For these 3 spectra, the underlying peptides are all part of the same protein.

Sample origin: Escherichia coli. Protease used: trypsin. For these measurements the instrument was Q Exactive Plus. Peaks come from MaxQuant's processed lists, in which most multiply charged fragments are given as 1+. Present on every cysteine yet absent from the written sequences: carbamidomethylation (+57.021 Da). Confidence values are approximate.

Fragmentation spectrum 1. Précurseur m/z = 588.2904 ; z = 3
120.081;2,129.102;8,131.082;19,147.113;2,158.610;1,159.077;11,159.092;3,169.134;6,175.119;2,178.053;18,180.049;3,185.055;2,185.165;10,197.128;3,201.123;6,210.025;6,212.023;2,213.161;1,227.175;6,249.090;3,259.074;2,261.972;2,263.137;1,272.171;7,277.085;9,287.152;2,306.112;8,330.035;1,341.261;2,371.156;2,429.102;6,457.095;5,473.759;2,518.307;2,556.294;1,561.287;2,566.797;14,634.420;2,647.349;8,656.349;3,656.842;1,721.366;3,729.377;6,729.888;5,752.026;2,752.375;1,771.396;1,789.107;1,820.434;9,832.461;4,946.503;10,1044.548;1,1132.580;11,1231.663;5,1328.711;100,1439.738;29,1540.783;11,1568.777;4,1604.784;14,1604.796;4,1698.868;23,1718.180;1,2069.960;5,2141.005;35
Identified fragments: {"y1 +R": 175.119, "y2 +P": 272.171, "y4 +FV": 518.307, "y5 +E": 647.349, "y7 +GK": 832.461, "y8 +N": 946.503, "y8^2": 473.759, "y9 +W": 1132.580, "y9^2": 566.797, "y10 +V": 1231.663, "y11 +P": 1328.711, "y12^2 +E": 729.377, "y13 +M(ox)": 1604.784, "b2 +SA": 159.077, "b3 +M(ox)": 306.112, "y11-NH3^2": 656.349, "y12-H2O": 1439.738, "y13-CH4SO": 1540.783, "b4-CH4SO": 371.156, "a2": 131.082, "PV-CO internal": 169.134, "PV internal": 197.128, "M(ox)E-CO internal": 249.090, "M(ox)E-H2O internal": 259.074, "M(ox)E internal": 277.085, "Imm-F": 120.081, "Imm-W": 159.092}
Proposed sequence: SAM(ox)EPVWNGKEFVPR - 99%

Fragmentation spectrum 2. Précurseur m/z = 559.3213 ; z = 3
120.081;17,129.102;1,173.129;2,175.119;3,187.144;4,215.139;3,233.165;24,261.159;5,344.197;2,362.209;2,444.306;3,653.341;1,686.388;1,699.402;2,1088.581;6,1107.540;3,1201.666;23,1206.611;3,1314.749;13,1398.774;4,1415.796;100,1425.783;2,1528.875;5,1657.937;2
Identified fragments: {"y1 +R": 175.119, "y3 +IR": 444.306, "y9": 1088.581, "y10 +I": 1201.666, "y11 +I": 1314.749, "y12 +T": 1415.796, "y13 +I": 1528.875, "b2 +FI": 261.159, "b3 +T": 362.209, "y12-NH3": 1398.774, "y12-H2O^2": 699.402, "b3-H2O": 344.197, "a2": 233.165, "IT-CO internal": 187.144, "IT internal": 215.139, "Imm-F": 120.081}
Proposed sequence: FITIINNTLSDIRR - 99%

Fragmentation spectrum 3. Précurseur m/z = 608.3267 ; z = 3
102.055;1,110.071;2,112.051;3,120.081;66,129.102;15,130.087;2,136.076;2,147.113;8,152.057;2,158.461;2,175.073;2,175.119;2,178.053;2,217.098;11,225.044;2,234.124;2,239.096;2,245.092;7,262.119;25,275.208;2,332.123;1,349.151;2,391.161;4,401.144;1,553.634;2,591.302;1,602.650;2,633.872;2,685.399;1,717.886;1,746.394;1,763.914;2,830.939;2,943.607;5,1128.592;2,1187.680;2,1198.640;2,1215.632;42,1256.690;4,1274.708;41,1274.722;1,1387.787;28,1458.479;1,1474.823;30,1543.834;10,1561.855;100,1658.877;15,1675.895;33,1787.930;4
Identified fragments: {"y1 +K": 147.113, "y2 +K": 275.208, "y8": 943.607, "y10 +ED": 1187.680, "y11 +S": 1274.708, "y12 +L": 1387.787, "y13 +S": 1474.823, "y14 +S": 1561.855, "y15 +N": 1675.895, "b2 +FN": 262.119, "b3 +S": 349.151, "y1-H2O": 129.102, "y1-NH3": 130.087, "y11-H2O": 1256.690, "y12-H2O^2": 685.399, "y14-H2O": 1543.834, "b2-NH3": 245.092, "b3-NH3": 332.123, "a2": 234.124, "precursor-NH3^3": 602.650, "SS internal": 175.073, "Imm-E": 102.055, "Imm-F": 120.081}
Proposed sequence: FNSSLSEDGQRLTLKK - 99%

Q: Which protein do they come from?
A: Dihydrolipoyllysine-residue acetyltransferase component of pyruvate dehydrogenase complex (aceF, P06959).

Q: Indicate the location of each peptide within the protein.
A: FNSSLSEDGQRLTLKK (477-492), SAMEPVWNGKEFVPR (578-592), FITIINNTLSDIRR (614-627).

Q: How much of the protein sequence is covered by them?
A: 7% of the sequence (45 out of 630 residues).